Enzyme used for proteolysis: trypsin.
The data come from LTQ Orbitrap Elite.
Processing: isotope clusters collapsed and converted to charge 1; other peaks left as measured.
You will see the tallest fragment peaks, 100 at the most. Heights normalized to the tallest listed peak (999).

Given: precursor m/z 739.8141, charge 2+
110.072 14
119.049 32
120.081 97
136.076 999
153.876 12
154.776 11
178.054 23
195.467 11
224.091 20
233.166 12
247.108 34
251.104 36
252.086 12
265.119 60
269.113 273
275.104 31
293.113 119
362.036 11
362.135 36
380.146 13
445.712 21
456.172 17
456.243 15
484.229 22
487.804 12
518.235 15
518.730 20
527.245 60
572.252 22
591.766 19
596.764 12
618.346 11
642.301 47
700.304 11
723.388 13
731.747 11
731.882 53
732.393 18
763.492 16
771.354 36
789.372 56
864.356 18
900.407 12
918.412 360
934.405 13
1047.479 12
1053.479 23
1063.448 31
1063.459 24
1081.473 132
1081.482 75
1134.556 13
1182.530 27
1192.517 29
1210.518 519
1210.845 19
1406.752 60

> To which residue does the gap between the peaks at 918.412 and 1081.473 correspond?
They sit 163.061 apart, and that matches tyrosine (Y) (residue mass 163.063).

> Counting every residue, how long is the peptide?
It contains 12 residues.

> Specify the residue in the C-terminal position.
S = serine.

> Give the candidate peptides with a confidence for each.
FAQHGTFEYEYS [99%]

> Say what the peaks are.
Y immonium = 136.076, b10 = 1210.518, b8 = 918.412, y2 = 269.113, b9 = 1081.473, internal EY = 293.113, F immonium = 120.081, internal EY-CO = 265.119, b7 = 789.372, b6 = 642.301, b7-H2O = 771.354, y2-H2O = 251.104, internal EY-H2O = 275.104, b10-H2O = 1192.517, a10 = 1182.530, b9-H2O = 1063.459, a9 = 1053.479, b4 = 484.229, H immonium = 110.072, y3-H2O = 380.146, b8-H2O = 900.407

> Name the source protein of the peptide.
Splicing factor, proline- and glutamine-rich (SFPQ, P23246), residues 480 to 491.

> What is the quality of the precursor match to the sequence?
By calculation the m/z is 739.8148, which means an error of -0.9 ppm.